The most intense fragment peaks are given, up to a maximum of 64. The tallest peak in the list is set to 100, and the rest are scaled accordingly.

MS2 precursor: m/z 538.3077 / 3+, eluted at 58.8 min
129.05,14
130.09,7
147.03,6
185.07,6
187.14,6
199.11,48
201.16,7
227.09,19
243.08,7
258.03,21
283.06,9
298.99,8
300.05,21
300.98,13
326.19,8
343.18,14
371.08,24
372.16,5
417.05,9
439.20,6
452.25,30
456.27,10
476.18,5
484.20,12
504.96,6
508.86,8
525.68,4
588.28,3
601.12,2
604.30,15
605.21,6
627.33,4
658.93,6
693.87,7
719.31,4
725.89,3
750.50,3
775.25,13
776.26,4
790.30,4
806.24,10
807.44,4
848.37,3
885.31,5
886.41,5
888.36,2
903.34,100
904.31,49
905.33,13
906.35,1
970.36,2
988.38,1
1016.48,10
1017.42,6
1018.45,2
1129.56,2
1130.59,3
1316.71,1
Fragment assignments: 147.03: y1, 604.30: y5, 719.31: y6, 806.24: y7, 903.34: y8, 452.25: y8²⁺, 1016.48: y9, 508.86: y9²⁺, 1129.56: y10, 693.87: y13²⁺, 750.50: y14²⁺, 227.09: b2, 484.20: b5, 807.44: b8, 129.05: y1-H2O, 886.41: y8-NH3, 199.11: a2, 456.27: a5, 605.21: y5 isotope, 904.31: y8 isotope, 1017.42: y9 isotope
Candidates:
- LLAGELLPSDGMIRK [0.99]
Monoisotopic mass: 1611.9018 Da
Precursor error: -0.3 ppm
Intensity explained: 59%
Backbone bonds with an ion: 9 of 14
Measured neutral mass: 1611.901 Da
Order not fixed by the main ion series: A3-E5, G11-R14

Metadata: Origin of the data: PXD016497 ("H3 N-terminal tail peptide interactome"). Organism(s): Xenopus laevis. The study asks why the histone variant H3.3, and in particular its serine 31, is required for Xenopus gastrulation. Biotinylated H3.3 N-terminal tail peptides (wild type, S31A, phospho-mimic S31D) were used as baits in pull-downs from interphase or mitotic Xenopus egg extracts to identify proteins attracted or repelled by the S31 change. Sample details: material: egg extract; extract: biotinylated H3.3 N-terminal tail peptide pull-down, streptavidin beads. The peptides result from digestion with trypsin. Instrument: Orbitrap Fusion, HCD. Fragment masses are of low resolution, good to about 0.5 m/z.